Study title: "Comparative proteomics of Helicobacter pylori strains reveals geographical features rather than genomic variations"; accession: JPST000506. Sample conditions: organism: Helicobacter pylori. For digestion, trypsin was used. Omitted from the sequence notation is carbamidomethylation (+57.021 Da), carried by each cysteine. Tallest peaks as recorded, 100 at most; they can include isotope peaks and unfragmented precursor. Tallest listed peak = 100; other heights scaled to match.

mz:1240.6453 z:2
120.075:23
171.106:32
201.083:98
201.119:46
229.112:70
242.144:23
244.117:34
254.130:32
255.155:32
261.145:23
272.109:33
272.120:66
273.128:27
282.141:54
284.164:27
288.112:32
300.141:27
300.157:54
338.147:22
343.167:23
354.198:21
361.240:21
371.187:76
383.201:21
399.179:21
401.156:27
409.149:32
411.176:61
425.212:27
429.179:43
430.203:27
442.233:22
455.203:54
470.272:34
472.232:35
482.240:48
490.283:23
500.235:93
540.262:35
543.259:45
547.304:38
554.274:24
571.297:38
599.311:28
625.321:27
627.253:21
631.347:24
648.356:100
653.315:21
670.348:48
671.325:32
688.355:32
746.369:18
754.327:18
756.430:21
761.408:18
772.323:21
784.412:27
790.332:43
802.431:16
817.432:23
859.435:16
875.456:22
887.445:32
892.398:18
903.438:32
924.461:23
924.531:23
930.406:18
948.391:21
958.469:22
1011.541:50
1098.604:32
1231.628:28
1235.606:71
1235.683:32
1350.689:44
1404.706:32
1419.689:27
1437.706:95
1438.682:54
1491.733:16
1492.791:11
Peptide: EVAEAVAFLLSDHSSYITGETLK
Confidence: 0.90
PTMs: none; Molecular formula: C111H174N26O38; Error: +11.2 ppm; Intensity explained: 39%; Bond coverage: 16 of 22; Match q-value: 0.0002; Measured neutral mass: 2479.276 Da; Order taken from the database: E1-V2, E4-A5, Y16-I17, T21-K23
Fragment ions: 648.356 y6, 1437.706 y13, 500.235 b5, 1235.606 y11, 229.112 b2, 411.176 b4-H2O, 282.141 b3-H2O, 300.157 b3, 1011.541 y9, 482.240 b5-H2O, 670.348 b7, 201.119 a2, 1350.689 y12, 547.304 y5, 1098.604 y10, 599.311 b6, 1231.628 p-H2O²⁺, 1419.689 y13-H2O, 631.347 y6-NH3, 490.283 y4, 924.531 y8, 817.432 b8, 958.469 b18-H2O²⁺, 361.240 y3